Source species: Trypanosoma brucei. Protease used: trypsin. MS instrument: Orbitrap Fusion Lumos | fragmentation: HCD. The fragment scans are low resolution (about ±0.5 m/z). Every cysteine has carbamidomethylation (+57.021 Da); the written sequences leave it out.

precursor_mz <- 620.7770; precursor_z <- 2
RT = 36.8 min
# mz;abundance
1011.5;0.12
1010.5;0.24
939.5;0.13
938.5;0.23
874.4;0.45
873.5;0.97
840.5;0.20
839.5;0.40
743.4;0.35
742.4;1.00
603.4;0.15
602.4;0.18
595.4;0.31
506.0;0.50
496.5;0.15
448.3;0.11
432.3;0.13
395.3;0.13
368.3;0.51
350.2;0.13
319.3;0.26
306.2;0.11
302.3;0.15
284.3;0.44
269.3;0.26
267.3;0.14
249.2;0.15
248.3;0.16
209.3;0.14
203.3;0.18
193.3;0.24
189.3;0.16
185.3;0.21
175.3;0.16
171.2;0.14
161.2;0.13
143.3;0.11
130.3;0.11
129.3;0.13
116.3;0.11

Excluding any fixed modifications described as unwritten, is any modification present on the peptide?
Nope.

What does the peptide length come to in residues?
Number of residues: 10.

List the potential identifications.
TEHMFFEGSR, probability 99%

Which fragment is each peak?
  175.3 y1
  203.3 a2
  302.3 y3-NH3
  319.3 y3
  350.2 b3-H2O
  368.3 b3
  448.3 y4
  506.0 y8^2
  595.4 y5
  742.4 y6
  743.4 y6 isotope
  873.5 y7
  874.4 y7 isotope
  1010.5 y8
  1011.5 y8 isotope

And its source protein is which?
Pyruvate, phosphate dikinase (Tb11.02.4150, Q385E1), residues 588 to 597.

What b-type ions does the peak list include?
b3.